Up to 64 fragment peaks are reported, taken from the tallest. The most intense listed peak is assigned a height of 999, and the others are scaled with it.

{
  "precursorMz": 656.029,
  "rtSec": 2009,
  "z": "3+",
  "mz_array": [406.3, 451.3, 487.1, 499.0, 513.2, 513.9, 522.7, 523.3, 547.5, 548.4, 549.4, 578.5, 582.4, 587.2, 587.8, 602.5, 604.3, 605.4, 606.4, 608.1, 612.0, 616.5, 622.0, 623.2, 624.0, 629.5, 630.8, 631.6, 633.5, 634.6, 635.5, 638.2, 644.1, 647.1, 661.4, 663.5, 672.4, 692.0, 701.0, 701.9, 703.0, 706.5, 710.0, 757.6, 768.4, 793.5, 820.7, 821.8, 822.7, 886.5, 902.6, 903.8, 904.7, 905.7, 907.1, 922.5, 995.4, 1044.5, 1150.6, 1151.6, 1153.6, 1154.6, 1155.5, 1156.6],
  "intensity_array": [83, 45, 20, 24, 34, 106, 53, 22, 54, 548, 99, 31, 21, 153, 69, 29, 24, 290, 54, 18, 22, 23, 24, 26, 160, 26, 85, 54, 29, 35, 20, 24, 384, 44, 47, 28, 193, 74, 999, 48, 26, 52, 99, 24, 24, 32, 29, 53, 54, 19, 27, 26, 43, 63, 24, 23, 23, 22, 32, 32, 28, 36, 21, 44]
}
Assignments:
- 406.3: b1
- 451.3: y1
- 513.9: b8-H2O^2
- 548.4: y2
- 549.4: y2 13C
- 587.2: b9^2
- 605.4: y3
- 606.4: y3 13C
- 630.8: b10^2
- 661.4: b4
- 672.4: b11-H2O^2
- 701.0: b12-H2O^2
- 706.5: y4
- 710.0: b12^2
- 793.5: y5
- 886.5: b6
- 922.5: y6
- 1044.5: b8
Rank 1: (tmtpro)-TPSAPQSAESTGPK(tmtpro)
Certainty: 99%
Molecular formula: C72[13C]14H142N18[15N]4O29
Theoretical neutral mass: 1965.0664 Da
Share of listed intensity explained: 59%
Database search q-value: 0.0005
Protein: Ankyrin-3 (ANK3, Q12955)
Precursor neutral mass: 1965.065 Da
Stretches of unproven order: P2-A4, P5-Q6, S7-A8

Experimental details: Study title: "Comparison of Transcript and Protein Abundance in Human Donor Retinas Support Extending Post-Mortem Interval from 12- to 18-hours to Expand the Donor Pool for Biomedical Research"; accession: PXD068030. The sample analysed here came from Homo sapiens. Sample details: material: retina (macular punch inferior to fovea); mixed in multiplex: post-mortem interval 12 h and 18 h, 7 donors; fraction: high pH fraction 22% acetonitrile. Enzyme used for proteolysis: trypsin. Instrument: Orbitrap Eclipse; fragmentation: CID. MS2 resolution: low (0.5 m/z tolerance).